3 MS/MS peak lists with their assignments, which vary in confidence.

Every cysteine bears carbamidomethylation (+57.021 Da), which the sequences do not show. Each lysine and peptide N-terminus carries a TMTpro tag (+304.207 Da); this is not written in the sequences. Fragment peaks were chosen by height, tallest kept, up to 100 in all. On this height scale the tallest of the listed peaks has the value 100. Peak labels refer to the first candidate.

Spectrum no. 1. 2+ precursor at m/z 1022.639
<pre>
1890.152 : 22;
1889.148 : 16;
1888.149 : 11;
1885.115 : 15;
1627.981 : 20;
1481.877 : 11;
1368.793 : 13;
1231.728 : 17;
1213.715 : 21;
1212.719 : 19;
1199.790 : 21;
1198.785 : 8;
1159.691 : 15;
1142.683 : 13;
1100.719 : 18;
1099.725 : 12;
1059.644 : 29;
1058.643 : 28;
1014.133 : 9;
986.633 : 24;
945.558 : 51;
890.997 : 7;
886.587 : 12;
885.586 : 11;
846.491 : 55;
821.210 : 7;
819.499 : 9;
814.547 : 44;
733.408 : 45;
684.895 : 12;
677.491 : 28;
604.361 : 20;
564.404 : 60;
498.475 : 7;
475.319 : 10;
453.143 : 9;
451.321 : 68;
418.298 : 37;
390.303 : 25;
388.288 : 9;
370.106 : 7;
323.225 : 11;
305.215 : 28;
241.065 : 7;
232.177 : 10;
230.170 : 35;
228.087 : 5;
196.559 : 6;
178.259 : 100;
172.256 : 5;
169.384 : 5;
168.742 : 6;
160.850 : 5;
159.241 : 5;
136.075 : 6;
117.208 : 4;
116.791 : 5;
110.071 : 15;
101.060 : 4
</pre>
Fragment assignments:
y1 +K	451.321
y2 +L	564.404
y3 +I	677.491
y4 +H	814.547
y5 +A	885.586
y6 +T	986.633
y7 +I	1099.725
y8 +V	1198.785
b1 +I	418.298
b2 +G	475.319
b3 +E	604.361
b4 +E	733.408
b5 +I	846.491
b6 +V	945.558
b7 +I	1058.643
b8 +T	1159.691
b9-H2O	1212.719
a1	390.303
parent-NH3 2+	1014.133
immonium H	110.071
tag ion	305.215
b7 13C	1059.644
b9-H2O 13C	1213.715
Suggested sequence: IGEEIVITAHILK
Conf.: 99%
Modifications: only the fixed ones; Calculated monoisotopic mass: 2043.2589 Da

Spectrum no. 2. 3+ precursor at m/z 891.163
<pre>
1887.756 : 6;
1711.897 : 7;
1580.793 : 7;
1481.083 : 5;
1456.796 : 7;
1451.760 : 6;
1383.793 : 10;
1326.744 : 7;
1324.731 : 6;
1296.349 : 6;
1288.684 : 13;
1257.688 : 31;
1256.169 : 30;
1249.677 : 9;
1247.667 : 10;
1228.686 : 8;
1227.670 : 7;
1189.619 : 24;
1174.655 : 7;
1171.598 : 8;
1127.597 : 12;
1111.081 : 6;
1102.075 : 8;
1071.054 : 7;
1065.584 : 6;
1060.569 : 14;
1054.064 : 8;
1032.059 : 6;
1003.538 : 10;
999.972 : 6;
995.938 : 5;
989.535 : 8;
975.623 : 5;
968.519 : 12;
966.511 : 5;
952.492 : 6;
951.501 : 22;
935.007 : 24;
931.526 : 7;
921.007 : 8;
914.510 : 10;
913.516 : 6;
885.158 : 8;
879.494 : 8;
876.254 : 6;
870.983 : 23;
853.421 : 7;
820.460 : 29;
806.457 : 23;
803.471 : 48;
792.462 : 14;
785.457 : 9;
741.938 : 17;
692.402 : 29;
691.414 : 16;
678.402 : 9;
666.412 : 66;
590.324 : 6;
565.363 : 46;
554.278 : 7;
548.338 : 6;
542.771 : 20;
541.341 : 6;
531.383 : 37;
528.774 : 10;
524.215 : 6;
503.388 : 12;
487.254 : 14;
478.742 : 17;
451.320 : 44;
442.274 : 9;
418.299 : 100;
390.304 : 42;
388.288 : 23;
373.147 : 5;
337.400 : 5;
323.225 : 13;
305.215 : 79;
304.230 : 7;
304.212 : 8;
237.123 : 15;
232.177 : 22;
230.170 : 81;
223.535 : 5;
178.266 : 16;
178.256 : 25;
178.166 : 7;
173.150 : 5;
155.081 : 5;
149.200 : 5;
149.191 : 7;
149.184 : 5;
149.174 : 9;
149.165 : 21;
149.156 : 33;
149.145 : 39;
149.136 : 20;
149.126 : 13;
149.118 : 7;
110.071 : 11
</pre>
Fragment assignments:
y1 +K	451.320
y2 +N	565.363
y3 +T	666.412
y4 +H	803.471
y5 +Q	931.526
y6 +E	1060.569
y7 +E	1189.619
y8 +V	1288.684
y12 2+	1071.054
y13 2+ +I	1127.597
b1 +L	418.299
b2 +I	531.383
b3 +C	691.414
b4 +E	820.460
b5 +M	951.501
b6 +K	1383.793
b6 2+	692.402
b7 2+ +V	741.938
b8 2+ +E	806.457
b9 2+ +E	870.983
b10 2+ +Q	935.007
b11 2+ +H	1003.538
b12 2+ +T	1054.064
b13 2+ +N	1111.081
y2-NH3	548.338
y4-H2O	785.457
y5-H2O	913.516
y5-NH3	914.510
y7-H2O	1171.598
b13-H2O 2+	1102.075
a1	390.304
a2	503.388
a4	792.462
parent-H2O 3+	885.158
CEMK internal	853.421
immonium H	110.071
tag ion	305.215
Suggested sequence: LICEMKVEEQHTNK
Conf.: 99%
Modifications: only the fixed ones; Calculated monoisotopic mass: 2670.4655 Da

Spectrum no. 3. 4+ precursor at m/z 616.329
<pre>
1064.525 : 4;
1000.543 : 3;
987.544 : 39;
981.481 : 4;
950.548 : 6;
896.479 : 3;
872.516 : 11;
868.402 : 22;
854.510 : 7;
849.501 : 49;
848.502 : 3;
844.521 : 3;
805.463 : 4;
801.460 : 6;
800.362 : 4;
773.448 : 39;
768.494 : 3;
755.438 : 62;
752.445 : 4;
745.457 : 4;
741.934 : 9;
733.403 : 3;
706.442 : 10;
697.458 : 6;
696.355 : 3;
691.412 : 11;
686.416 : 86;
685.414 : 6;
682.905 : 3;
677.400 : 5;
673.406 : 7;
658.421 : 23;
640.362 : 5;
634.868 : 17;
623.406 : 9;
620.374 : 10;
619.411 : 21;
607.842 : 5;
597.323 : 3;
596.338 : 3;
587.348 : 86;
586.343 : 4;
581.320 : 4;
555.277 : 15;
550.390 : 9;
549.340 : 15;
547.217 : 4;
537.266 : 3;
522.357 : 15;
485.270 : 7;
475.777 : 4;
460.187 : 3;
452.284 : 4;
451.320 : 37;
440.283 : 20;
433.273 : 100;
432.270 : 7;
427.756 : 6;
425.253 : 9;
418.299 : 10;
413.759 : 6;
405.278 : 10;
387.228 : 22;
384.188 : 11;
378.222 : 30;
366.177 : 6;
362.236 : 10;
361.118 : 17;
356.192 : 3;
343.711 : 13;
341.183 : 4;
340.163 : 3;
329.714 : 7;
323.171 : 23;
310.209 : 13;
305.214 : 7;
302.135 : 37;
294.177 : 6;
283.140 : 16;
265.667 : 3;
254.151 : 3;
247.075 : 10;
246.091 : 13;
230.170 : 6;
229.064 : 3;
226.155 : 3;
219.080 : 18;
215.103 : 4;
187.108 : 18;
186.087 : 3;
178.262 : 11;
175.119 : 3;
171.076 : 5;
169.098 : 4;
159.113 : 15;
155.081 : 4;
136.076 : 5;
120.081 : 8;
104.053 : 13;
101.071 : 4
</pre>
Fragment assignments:
y1 +K	451.320
y2 +A	522.357
y3 +P	619.411
y3 2+	310.209
y4 +S	706.442
y6 +YM	1000.543
y8 2+ +IT	607.842
b1 +G	362.236
b2 +A	433.273
b4 +PG	587.348
b5 +V	686.416
b6 +S	773.448
b7 +V	872.516
b8 +D	987.544
b6-H2O	755.438
b7-H2O	854.510
a2	405.278
a5	658.421
a6	745.457
a7	844.521
PG internal	155.081
VS-CO internal	159.113
AP internal	169.098
VS internal	187.108
VD internal	215.103
MS internal	219.080
PGV internal	254.151
SVD internal	302.135
PGVS internal	341.183
PGVSVD internal	555.277
immonium M	104.053
immonium Y	136.076
tag ion	305.214
Suggested sequence: GAPGVSVDM[+15.9949]NITYMSPAK
Conf.: 80%
Close rivals: GAPGVSVDMNITYM[+15.9949]SPAK (prob. 15%)
The site of the modification is ambiguous.

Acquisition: The material is from Mus musculus. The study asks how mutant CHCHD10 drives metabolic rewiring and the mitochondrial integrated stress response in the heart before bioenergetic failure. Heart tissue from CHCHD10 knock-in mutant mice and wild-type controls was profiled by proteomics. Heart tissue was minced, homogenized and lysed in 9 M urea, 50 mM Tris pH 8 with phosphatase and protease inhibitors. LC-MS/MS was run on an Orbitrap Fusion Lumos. Protein digestion was performed with trypsin. Fragmentation: HCD; instrument: Orbitrap Fusion Lumos.